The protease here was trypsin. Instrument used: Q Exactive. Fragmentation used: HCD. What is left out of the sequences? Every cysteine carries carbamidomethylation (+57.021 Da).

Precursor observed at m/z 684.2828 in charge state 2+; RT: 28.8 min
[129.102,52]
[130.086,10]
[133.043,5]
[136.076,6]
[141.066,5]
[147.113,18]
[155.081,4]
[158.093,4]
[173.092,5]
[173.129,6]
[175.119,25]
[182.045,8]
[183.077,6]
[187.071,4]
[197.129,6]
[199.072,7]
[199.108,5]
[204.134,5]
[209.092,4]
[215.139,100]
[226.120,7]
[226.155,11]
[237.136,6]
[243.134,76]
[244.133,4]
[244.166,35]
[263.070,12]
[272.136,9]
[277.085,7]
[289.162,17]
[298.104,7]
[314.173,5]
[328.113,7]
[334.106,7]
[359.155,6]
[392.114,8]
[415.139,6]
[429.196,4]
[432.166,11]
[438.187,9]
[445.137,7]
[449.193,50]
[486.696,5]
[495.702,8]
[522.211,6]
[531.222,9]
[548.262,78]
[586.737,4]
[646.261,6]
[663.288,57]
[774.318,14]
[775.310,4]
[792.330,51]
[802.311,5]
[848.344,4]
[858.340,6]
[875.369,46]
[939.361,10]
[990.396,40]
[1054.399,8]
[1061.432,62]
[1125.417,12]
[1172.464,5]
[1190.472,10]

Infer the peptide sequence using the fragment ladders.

Precursor m/z = 684.2828, charge = 2+, neutral mass = 1366.551 Da.

y ladder from the C-terminus, baseline water + proton = 19.018:
y1 175.119: +156.101 = R
y2 289.162: +114.043 = N
y3 449.193: +160.031 = C(+57.02)
y4 548.262: +99.069 = V
y5 663.288: +115.026 = D
y6 792.330: +129.042 = E
y7 939.361: +147.031 = M(+15.99)
y8 1054.399: +115.038 = D
MH+ exceeds the last y ion by 313.16, corresponding to residues not identified by this step

In the b series, reading runs from the N-terminus and begins at a proton (1.007):
b2 243.134: +242.127 = maybe E + L/I, or K + N; order not shown
b3 314.173: +71.039 = A
b4 429.196: +115.023 = D

Combined: [242.127 Da]ADM(ox)EDVCNR. These steps give only the mass of each gap.

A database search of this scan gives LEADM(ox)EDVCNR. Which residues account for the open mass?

242.127: LE, 242.127 by calculation
Peptide mass: 1366.549 Da (calculated).

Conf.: 0.99
Annotation:
m/z 133.04: imm C(cam)
m/z 158.09: y1-17
m/z 175.12: y1
m/z 187.07: int AD
m/z 215.14: a2
m/z 243.13: b2
m/z 263.07: int DM(ox)
m/z 272.14: y2-17
m/z 277.09: int M(ox)E
m/z 289.16: y2
m/z 314.17: b3
m/z 334.11: int ADM(ox)
m/z 392.11: int DM(ox)E
m/z 429.20: b4
m/z 432.17: y3-17
m/z 449.19: y3
m/z 548.26: y4
m/z 646.26: y5-17
m/z 663.29: y5
m/z 774.32: y6-18
m/z 775.31: y6-17
m/z 792.33: y6
m/z 875.37: y7-64
m/z 939.36: y7
m/z 990.40: y8-64
m/z 1054.40: y8
m/z 1061.43: y9-64
m/z 1190.47: y10-64